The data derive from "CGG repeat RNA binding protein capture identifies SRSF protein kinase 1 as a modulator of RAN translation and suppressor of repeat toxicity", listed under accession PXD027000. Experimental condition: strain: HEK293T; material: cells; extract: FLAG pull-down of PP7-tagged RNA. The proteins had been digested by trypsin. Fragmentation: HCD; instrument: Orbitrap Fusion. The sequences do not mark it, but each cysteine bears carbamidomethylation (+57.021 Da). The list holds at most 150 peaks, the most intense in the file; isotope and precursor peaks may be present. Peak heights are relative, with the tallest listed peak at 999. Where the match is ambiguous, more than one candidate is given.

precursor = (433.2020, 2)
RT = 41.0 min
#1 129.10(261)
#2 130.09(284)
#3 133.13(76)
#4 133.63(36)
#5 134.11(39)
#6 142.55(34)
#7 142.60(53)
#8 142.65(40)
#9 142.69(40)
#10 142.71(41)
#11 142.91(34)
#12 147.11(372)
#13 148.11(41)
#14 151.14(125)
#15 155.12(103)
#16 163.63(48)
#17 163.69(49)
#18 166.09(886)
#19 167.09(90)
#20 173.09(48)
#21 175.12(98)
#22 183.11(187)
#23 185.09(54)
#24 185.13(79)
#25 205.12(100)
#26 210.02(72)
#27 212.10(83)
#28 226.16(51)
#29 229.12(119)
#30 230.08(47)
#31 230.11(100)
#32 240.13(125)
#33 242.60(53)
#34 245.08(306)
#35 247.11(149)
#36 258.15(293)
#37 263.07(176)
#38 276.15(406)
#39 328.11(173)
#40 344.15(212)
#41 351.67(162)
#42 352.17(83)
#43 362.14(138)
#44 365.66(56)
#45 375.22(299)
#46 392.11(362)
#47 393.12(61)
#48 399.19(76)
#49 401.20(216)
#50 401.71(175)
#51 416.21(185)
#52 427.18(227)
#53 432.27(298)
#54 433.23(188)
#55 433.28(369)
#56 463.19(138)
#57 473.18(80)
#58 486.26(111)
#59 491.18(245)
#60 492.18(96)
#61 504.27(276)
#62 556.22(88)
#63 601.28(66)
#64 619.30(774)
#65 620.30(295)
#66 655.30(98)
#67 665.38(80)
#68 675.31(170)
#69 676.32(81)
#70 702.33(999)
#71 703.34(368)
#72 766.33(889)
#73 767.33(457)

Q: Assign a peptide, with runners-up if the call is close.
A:
1) VM[Oxidation]DEVEK, probability 99%

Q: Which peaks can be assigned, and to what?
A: 129.10 = y1-H2O | 130.09 = y1-NH3 | 147.11 = y1 | 148.11 = y1 M+1 | 183.11 = b2-CH4SO | 247.11 = b2 | 258.15 = y2-H2O | 276.15 = y2 | 344.15 = int. DEV | 362.14 = b3 | 375.22 = y3 | 392.11 = int. M[Oxidation]DE | 393.12 = int. M[Oxidation]DE M+1 | 401.20 = p-CH4SO²⁺ | 401.71 = p-CH4SO²⁺ M+1 | 427.18 = b4-CH4SO | 463.19 = a4 | 486.26 = y4-H2O | 491.18 = b4 | 492.18 = b4 M+1 | 504.27 = y4 | 601.28 = y5-H2O | 619.30 = y5 | 620.30 = y5 M+1 | 702.33 = y6-CH4SO | 703.34 = y6-CH4SO M+1 | 766.33 = y6 | 767.33 = y6 M+1